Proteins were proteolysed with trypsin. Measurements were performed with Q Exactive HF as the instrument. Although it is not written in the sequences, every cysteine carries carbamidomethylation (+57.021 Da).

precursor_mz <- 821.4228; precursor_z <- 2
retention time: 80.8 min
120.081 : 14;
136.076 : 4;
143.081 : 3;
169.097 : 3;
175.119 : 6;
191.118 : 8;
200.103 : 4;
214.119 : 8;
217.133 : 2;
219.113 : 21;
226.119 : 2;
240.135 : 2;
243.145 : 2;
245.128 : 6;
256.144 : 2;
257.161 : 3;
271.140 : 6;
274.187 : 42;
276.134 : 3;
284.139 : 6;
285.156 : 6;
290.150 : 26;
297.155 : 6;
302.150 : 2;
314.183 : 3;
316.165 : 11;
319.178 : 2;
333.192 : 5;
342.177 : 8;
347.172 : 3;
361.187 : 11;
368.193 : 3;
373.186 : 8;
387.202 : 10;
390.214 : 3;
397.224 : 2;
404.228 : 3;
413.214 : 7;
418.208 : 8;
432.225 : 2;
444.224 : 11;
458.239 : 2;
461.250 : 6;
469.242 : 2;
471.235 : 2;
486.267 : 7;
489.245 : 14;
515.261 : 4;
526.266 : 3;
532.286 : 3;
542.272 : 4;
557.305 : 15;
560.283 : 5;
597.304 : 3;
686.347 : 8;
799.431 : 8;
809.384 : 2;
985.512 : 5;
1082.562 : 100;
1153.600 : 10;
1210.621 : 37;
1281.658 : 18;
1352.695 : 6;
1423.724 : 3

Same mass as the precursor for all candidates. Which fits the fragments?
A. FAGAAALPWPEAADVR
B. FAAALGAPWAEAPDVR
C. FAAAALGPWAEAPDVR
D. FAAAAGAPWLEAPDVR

Best fit: D
Count the b and y ions that match: 9 for A, 11 for B, 13 for C and 19 for D.

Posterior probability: 99%
Fragment assignments: immonium F (120.08), int. AA (143.08), int. AP (169.10), y1 (175.12), a2 (191.12), int. AAG (200.10), int. AAA (214.12), b2 (219.11), int. GAP (226.12), int. PW-CO (256.14), y2-NH3 (257.16), int. AAAG (271.14), y2 (274.19), int. PW (284.14), int. AAAA (285.16), b3 (290.15), int. AGAP (297.16), a4 (333.19), b4 (361.19), int. PWL (397.22), a5 (404.23), b5 (432.23), a6 (461.25), y4-NH3 (469.24), b6-H2O (471.24), y4 (486.27), b6 (489.25), int. PWLE (526.27), a7 (532.29), b7-H2O (542.27), y5 (557.31), b7 (560.28), y11-NH3++ (597.30), y6 (686.35), y7 (799.43), y8 (985.51), y9 (1082.56), y10 (1153.60), y11 (1210.62), y12 (1281.66), y13 (1352.70), y14 (1423.72)